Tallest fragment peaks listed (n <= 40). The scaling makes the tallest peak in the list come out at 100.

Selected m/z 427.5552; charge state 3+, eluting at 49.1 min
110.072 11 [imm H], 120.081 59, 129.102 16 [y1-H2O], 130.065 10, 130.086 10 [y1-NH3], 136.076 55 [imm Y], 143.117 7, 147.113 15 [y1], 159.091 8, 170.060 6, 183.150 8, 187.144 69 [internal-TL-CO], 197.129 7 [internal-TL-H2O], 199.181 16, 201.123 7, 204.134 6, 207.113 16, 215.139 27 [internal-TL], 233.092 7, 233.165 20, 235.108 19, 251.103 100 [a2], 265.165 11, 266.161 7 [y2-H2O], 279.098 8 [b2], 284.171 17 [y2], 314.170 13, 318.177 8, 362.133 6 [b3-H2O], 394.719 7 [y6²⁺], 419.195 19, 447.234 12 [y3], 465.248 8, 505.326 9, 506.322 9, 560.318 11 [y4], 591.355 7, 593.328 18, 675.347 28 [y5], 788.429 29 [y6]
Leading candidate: DYTLIDLYHK
Probability: 0.99
Not ruled out: -
Modified residues: none | Error: -0.8 ppm | Bonds covered: 7 of 9 | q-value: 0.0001 | Protein's organism: Psylliodes chrysocephalus | Measured neutral mass: 1279.644 Da

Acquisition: Sample source (organism): Psylliodes chrysocephalus. Recorded for this sample: material: whole body, adult females (pool of 4). Proteolysis was carried out with trypsin. Recorded with HCD fragmentation (instrument: Q Exactive).